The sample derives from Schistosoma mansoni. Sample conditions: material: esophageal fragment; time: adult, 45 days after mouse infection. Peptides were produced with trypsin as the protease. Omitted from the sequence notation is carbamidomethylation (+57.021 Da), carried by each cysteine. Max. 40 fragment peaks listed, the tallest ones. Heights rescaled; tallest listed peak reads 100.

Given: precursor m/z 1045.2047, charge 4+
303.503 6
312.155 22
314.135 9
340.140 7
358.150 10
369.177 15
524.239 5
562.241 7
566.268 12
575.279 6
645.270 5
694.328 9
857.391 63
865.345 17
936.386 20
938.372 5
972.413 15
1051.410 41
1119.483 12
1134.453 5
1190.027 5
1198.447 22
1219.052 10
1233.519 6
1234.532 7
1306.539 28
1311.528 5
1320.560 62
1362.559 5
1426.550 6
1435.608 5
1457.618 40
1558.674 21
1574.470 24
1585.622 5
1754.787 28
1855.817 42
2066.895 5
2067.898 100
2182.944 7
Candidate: GYHGFTSDADM(ox)LDASGTGPVDPDTPVTHSNFDYQGGNYR [confident]
PTMs: oxidation on M11
Chemical formula: C179H253N49O66S
Precursor error: +5.5 ppm
Cleavages seen: 22 of 38
Order not fixed by the main ion series: G1-H3, G4-F5, T6-D8, A14-G18, P19-V20, P22-D23, P25-V26, G35-R39
Peak identities: y18 at 2067.898, y7 at 857.391, y11 at 1320.560, y16 at 1855.817, b10 at 1051.410, y12 at 1457.618, y15 at 1754.787, b11 at 1198.447, int. PVD at 312.155, y13 at 1558.674, b9 at 936.386, b8 at 865.345, int. GPVD at 369.177, y8 at 972.413, y5 at 566.268, y9 at 1119.483, b3 at 358.150, int. PDT at 314.135, y6 at 694.328, b3-H2O at 340.140, y19 at 2182.944, b5 at 562.241, y10 iso1 at 1234.532, b13 at 1426.550, y10 at 1233.519, y21²⁺ at 1190.027, b12 at 1311.528, b6-H2O at 645.270, b13-CH4SO at 1362.559, b11-CH4SO at 1134.453